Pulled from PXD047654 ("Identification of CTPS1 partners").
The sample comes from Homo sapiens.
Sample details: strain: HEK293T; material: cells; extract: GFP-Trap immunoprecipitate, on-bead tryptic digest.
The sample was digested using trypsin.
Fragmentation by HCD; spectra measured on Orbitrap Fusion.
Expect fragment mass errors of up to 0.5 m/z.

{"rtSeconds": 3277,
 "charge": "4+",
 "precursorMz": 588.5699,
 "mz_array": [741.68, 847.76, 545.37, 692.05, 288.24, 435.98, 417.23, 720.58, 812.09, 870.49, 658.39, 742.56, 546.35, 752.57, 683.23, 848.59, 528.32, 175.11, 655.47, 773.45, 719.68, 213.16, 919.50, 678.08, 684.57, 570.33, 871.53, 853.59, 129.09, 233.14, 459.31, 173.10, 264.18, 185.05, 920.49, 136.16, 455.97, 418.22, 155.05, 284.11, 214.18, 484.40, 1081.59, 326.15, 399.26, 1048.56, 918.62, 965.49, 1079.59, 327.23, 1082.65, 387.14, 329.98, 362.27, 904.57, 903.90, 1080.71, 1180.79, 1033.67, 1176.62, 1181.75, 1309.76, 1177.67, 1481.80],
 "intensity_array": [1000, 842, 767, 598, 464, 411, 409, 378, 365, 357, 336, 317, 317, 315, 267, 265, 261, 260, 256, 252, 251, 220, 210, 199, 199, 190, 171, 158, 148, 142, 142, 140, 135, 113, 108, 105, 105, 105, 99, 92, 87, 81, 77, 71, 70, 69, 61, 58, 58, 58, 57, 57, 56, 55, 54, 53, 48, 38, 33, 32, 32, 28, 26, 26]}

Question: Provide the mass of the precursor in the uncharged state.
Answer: 2350.250 Da. Working: subtract the proton mass 1.00728 from the m/z, then multiply by 4.

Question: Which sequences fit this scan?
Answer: ATETDKEPQRLLVPDIQEIR (confidence 99%)

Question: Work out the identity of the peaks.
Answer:
b2-H2O 155.05
b2 173.10
y1 175.11
b3-H2O 284.11
y2 288.24
y5++ 329.98
y6++ 387.14
y3-H2O 399.26
y3 417.23
y3 isotope 418.22
y7++ 435.98
y4-NH3 528.32
y4 545.37
y4 isotope 546.35
y5 658.39
b12++ 692.05
b13++ 741.68
y6 773.45
b15++ 847.76
y14++ 853.59
y7 870.49
y7 isotope 871.53
b16++ 903.90
b13 1481.80

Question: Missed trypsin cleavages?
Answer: After K6 and R10; 2 in total.